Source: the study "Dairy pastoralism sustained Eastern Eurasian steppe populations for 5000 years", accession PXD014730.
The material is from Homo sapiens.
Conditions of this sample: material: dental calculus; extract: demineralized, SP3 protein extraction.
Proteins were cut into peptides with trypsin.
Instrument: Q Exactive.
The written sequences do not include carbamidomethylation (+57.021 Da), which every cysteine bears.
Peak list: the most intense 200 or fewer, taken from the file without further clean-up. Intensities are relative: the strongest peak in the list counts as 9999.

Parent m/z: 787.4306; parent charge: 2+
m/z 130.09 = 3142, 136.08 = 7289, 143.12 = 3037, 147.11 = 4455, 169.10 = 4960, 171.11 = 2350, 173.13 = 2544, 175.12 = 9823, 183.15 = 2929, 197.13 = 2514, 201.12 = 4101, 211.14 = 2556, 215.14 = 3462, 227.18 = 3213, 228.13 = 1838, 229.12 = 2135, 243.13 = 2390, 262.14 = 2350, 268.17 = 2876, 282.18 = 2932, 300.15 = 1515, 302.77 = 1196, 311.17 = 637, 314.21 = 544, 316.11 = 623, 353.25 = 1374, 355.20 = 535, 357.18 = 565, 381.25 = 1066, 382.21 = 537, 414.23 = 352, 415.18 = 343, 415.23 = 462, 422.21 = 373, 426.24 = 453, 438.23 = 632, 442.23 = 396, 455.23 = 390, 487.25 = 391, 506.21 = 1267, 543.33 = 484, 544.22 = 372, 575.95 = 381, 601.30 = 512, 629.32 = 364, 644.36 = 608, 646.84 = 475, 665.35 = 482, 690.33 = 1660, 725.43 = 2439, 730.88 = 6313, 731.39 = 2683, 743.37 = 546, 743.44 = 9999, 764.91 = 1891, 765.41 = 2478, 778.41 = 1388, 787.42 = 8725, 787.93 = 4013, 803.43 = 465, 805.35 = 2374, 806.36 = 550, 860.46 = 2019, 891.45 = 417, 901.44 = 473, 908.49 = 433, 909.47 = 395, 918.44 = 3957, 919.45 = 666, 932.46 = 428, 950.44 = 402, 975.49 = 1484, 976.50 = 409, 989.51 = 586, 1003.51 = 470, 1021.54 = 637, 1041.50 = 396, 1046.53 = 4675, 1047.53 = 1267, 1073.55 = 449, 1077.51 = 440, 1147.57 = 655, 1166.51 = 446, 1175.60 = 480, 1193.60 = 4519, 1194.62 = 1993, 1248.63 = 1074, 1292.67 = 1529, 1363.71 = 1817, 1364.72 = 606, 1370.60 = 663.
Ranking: {"IPAVFKIDALN[+0.9840]EN[+0.9840]K": "probable"}
Precursor error: +4.3 ppm
Matched intensity: 39%
Bonds covered: 11 of 13
Species: Bos taurus
Observed mass: 1572.847 Da
Stretches of unproven order: A9-L10, N11-E12
Assignments: 730.88: y13(2+), 1046.53: y9, 1193.60: y10, 147.11: y1, 918.44: y8, 130.09: y1-17, 282.18: b3, 183.15: a2, 268.17: PAV internal, 731.39: y13(2+) M+1, 211.14: b2, 805.35: y7, 262.14: y2, 1194.62: y10 M+1, 1363.71: y12, 690.33: y6, 1292.67: y11, 300.15: IDA internal, 778.41: precursor-18(2+), 353.25: a4, 506.21: y4, 1047.53: y9 M+1, 381.25: b4, 919.45: y8 M+1, 1364.72: y12 M+1, 806.36: y7 M+1, 543.33: PAVFK internal, 1175.60: y10-18, 646.84: y11(2+), 415.23: PAVF internal, 415.18: DALN[+0.9840] internal